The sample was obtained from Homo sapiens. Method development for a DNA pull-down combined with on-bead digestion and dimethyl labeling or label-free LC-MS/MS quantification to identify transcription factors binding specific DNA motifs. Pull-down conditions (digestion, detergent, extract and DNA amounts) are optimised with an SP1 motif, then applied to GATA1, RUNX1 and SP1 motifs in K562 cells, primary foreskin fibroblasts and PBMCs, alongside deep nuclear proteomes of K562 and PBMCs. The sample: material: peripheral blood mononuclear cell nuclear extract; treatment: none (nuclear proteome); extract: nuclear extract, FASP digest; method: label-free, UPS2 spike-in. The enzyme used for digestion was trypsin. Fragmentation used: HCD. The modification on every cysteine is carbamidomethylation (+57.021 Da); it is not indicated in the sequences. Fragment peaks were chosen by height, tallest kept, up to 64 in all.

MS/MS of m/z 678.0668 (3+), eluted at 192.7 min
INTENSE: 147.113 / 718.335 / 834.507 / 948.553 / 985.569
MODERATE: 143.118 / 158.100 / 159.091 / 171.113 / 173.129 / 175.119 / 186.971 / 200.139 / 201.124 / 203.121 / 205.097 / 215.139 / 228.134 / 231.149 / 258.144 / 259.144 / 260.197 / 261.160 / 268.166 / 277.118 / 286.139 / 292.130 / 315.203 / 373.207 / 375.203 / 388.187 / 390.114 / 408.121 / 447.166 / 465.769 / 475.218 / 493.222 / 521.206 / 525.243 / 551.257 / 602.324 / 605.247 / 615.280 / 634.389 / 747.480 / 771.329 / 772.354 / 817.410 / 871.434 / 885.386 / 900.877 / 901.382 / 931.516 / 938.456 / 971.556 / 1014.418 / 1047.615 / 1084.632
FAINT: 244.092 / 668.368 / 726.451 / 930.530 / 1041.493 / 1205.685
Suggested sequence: KKIENLTSAVNSLNFIIK [0.99]
Modified residues: none; Monoisotopic mass: 2031.1728 Da; Precursor mass error: +2.8 ppm; Matched intensity: 35%; Bond coverage: 9 of 17; From protein: Multimerin-1 (MMRN1, Q13201); Residues the ladder does not order: K1-L6, S8-A9, N14-I16
Fragment matches:
y(1)	147.113
y(2)	260.197
y(5)	634.389
y(6)	747.480
y(7)	834.507
y(8)	948.553
y(9)	1047.615
y(11)	1205.685
b(6)	726.451
b(9)	985.569
b(10)	1084.632
y(8)-NH3	931.516
y(8)-H2O++	465.769
int SAV	258.144
int LTSA	373.207
int LNF	375.203